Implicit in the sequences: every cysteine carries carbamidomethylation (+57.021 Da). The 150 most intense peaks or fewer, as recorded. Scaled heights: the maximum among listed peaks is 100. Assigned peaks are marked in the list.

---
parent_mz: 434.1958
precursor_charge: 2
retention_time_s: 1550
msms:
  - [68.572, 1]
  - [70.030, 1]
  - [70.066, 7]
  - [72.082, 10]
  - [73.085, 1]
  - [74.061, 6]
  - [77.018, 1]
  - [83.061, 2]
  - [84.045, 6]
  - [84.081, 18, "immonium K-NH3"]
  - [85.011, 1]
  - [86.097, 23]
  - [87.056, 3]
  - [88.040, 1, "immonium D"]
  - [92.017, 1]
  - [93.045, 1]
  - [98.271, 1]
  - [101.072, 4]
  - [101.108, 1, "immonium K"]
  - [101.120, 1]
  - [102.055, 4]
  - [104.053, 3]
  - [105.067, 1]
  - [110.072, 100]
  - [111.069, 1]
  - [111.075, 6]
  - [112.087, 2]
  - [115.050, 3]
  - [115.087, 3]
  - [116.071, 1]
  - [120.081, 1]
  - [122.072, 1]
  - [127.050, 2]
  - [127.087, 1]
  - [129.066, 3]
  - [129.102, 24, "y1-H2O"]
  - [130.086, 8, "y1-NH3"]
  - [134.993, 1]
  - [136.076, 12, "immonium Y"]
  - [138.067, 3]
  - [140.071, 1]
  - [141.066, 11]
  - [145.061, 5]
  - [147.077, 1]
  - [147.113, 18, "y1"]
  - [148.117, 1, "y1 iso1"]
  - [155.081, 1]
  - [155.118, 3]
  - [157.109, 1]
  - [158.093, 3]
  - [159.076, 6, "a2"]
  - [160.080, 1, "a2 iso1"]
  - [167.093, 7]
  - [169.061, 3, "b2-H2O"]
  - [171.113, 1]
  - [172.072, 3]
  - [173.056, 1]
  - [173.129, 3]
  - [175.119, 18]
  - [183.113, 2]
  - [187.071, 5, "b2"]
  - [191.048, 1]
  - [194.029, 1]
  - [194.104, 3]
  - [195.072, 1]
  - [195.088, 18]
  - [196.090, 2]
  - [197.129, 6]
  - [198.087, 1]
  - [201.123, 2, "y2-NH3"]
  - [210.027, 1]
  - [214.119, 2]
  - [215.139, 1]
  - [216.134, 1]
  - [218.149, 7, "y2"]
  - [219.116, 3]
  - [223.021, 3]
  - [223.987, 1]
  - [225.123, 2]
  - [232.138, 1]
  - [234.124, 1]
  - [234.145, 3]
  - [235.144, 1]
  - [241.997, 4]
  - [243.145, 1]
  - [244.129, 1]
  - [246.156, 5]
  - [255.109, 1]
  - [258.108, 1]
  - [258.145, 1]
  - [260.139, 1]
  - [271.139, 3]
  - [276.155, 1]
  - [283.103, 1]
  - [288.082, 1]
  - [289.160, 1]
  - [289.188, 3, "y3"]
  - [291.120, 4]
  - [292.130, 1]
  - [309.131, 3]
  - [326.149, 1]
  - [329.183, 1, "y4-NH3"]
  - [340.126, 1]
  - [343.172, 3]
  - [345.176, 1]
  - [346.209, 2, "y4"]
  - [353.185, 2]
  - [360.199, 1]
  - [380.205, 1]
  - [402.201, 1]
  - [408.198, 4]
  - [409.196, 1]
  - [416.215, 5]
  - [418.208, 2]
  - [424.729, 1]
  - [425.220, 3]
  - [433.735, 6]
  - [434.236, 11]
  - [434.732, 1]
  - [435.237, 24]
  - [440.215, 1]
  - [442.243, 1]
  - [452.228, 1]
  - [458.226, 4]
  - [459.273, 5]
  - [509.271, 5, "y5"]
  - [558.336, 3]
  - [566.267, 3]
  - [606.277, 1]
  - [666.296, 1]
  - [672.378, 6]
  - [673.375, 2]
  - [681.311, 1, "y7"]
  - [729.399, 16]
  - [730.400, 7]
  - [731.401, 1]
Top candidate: ADGDYGAAK - strong
Calculated mass: 866.3770 Da; Mass error: +0.0 ppm; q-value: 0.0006; Measured neutral mass: 866.377 Da; Stretches of unproven order: A1-D2, G3-D4
Likely interfering peptide: HGNVVNAR (2+), giving 175.119 = y1, 195.088 = b2, 246.156 = y2, 309.131 = b3, 360.199 = y3, 408.198 = b4, 558.336 = y5, 672.378 = y6, 729.399 = y7

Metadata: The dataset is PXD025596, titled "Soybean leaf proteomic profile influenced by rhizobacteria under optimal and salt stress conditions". The sample was sourced from Glycine max. Sample conditions: material: leaf; setting: growth chamber, vermiculite; time: 28 days after planting. Cleaved with trypsin. Recorded on Q Exactive HF.